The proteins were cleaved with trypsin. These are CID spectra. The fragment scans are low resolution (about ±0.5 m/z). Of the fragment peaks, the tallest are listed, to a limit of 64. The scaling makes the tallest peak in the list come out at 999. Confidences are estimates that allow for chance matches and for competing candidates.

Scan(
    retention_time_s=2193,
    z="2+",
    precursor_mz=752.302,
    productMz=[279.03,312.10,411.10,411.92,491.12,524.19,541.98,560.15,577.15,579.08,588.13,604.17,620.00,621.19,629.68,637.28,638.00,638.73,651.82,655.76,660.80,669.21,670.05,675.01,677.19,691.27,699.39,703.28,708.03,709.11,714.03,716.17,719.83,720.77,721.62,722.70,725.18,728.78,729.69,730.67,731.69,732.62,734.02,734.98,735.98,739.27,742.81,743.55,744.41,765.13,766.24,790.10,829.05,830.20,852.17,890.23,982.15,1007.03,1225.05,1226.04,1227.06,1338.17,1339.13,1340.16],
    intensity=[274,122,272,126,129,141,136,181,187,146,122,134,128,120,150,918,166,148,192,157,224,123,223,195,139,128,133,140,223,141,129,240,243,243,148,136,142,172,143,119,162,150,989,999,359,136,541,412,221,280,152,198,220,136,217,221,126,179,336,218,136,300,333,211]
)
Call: KC[+57.0215]GTLDDGC[+57.0215]SMIM[+15.9949]
Reliability: 75%
Runners-up: KC[+57.0215]GTLDDGC[+57.0215]SM[+15.9949]IM (confidence 20%)
Too few site-determining ions to place the modification firmly.
Assignments under the best match: 279.03 (y2); 714.03 (y6); 829.05 (y7); 560.15 (b5); 675.01 (b6); 790.10 (b7); 1007.03 (b9); 1225.05 (b11); 1338.17 (b12); 541.98 (b5-H2O); 742.81 (precursor-H2O++); 830.20 (y7 isotope); 1226.04 (b11 isotope)